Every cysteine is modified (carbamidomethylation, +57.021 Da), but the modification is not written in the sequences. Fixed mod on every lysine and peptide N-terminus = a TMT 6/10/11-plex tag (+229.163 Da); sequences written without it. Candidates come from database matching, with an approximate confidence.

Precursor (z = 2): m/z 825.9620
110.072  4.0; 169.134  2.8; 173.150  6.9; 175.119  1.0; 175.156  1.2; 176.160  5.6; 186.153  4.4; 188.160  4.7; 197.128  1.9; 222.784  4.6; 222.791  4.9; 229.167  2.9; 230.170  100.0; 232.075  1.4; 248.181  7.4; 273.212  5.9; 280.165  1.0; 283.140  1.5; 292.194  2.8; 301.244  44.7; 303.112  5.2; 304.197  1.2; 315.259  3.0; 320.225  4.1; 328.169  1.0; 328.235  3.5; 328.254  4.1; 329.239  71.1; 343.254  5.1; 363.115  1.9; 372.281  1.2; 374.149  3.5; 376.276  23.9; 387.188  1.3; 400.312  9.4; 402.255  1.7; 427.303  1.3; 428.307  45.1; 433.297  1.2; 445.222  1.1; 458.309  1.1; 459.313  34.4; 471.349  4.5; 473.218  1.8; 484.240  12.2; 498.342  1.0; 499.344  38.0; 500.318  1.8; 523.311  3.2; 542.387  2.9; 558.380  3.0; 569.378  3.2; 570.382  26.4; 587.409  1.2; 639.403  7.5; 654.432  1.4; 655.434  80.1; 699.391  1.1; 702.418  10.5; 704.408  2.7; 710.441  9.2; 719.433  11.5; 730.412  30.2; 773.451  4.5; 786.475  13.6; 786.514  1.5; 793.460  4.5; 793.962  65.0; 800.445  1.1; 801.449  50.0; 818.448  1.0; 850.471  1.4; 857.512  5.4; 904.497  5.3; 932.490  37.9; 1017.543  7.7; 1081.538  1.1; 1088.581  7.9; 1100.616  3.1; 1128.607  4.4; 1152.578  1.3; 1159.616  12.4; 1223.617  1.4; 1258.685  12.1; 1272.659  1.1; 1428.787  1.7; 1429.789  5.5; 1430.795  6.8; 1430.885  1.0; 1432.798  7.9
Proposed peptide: VVAACAMPVM[Oxidation]K
Estimated confidence: very strong, 99%
Alternatives: none in contention
Mass error: +1.3 ppm | Matched intensity: 83% | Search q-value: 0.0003 | Order not shown by the fragments: P8-V9
Annotated peaks:
230.170 → tag ion
655.434 → y(4)-CH4SO
329.239 → b(1)
793.962 → p-CH4SO++
801.449 → b(6)
428.307 → b(2)
301.244 → a(1)
499.344 → b(3)
932.490 → b(7)
459.313 → y(2)-CH4SO
730.412 → b(5)
570.382 → b(4)
376.276 → y(1)
786.475 → y(5)-CH4SO
1159.616 → y(9)-CH4SO
1258.685 → y(10)-CH4SO
719.433 → y(4)
702.418 → a(5)
400.312 → a(2)
1088.581 → y(8)-CH4SO
1017.543 → y(7)-CH4SO
857.512 → y(6)-CH4SO
904.497 → a(7)
303.112 → int(AAC)
471.349 → a(3)
773.451 → a(6)
1128.607 → b(9)
374.149 → int(AACA)
523.311 → y(2)
1100.616 → a(9)
558.380 → y(3)-CH4SO
542.387 → a(4)
169.134 → int(PV-CO)
197.128 → int(PV)
363.115 → int(CAM)
232.075 → int(AC)
1223.617 → y(9)
850.471 → y(5)
1152.578 → y(8)
1081.538 → y(7)
328.169 → int(MPV)

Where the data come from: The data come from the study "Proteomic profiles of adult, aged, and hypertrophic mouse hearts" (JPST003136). The sample was taken from Mus musculus. The sample: strain: C57BL/6J; material: heart left ventricle. Protease for the digest: trypsin. Instrument: Q Exactive, HCD.